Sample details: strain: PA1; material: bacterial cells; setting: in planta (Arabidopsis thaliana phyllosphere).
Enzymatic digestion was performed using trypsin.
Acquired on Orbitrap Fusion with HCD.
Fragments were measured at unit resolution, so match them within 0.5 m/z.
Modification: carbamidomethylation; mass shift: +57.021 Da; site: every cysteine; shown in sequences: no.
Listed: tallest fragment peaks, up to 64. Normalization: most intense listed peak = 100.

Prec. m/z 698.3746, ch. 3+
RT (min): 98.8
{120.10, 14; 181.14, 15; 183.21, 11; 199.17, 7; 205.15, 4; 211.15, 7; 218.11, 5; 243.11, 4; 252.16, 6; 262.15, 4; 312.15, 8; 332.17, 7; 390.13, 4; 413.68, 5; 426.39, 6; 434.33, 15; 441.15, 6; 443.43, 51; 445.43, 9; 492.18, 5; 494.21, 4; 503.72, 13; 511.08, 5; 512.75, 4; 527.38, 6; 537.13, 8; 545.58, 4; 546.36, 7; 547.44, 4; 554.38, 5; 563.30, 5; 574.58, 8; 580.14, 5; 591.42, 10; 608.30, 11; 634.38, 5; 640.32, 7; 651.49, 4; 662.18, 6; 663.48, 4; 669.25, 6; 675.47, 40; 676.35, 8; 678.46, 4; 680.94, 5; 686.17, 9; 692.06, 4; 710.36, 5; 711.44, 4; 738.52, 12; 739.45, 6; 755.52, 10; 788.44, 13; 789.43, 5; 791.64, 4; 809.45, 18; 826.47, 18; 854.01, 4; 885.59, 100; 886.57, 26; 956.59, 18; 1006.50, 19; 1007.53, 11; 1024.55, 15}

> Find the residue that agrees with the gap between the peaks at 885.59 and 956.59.
Subtraction gives 71.00, which matches the residue mass of alanine (A) (71.04).

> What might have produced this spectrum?
FGANFAFAPTLAPLTEINAK (99%)

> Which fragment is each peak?
y(8) = 885.59 | y(8)^2+ = 443.43 | y(6) = 675.47 | y(8) isotope = 886.57 | b(10)-H2O = 1006.50 | y(9) = 956.59 | b(8) = 826.47 | b(8)-NH3 = 809.45 | b(10) = 1024.55 | Imm-F = 120.10 | y(7) = 788.44 | b(10)-H2O^2+ = 503.72 | b(7)-NH3 = 738.52 | b(10)-H2O isotope = 1007.53 | b(6) = 608.30 | b(7) = 755.52 | b(6)-NH3 = 591.42 | y(4) = 445.43 | b(5) = 537.13 | y(6) isotope = 676.35 | y(5) = 574.58 | y(3) = 332.17 | b(7)-NH3 isotope = 739.45 | y(2) = 218.11 | y(12)^2+ = 634.38 | y(7) isotope = 789.43 | b(2) = 205.15 | b(4) = 390.13

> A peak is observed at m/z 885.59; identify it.
The annotation at m/z 885.59 is y(8), which stands for the last 8 residues (PLTEINAK), charge 1+.

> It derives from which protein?
Phasin family protein (KEC54_12570, A0AAX3WL84), residues 167 to 186; it is shared, with other genes numbering 2.